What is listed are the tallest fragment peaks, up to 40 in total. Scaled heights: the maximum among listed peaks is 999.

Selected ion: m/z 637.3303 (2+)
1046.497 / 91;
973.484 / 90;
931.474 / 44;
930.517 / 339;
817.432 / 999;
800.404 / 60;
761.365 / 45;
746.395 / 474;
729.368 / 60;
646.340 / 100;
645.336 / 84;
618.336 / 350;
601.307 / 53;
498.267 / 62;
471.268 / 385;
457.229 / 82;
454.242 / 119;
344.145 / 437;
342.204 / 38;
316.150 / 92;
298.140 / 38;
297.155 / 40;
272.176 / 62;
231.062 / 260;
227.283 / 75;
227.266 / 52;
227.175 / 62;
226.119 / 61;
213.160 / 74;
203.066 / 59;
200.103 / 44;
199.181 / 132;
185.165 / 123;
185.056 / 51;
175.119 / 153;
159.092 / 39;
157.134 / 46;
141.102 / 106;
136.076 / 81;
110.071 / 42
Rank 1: DDLLAQFPQAR - 99%
Elemental formula: C56H88N16O18 | Theoretical neutral mass: 1272.6463 Da | Precursor mass error: -0.2 ppm | Backbone bonds with an ion: 7 of 10
Ion assignments: 175.119 -> y1, 199.181 -> internal LL-CO, 200.103 -> internal AQ, 203.066 -> a2, 226.119 -> internal PQ, 227.175 -> internal LL, 231.062 -> b2, 297.155 -> internal PQA, 316.150 -> a3, 342.204 -> internal DLL, 344.145 -> b3, 454.242 -> y4-NH3, 457.229 -> b4, 471.268 -> y4, 601.307 -> y5-NH3, 618.336 -> y5, 729.368 -> y6-NH3, 746.395 -> y6, 800.404 -> y7-NH3, 817.432 -> y7, 930.517 -> y8

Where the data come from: Peptides were produced with trypsin as the protease. Fragmentation was carried out by HCD.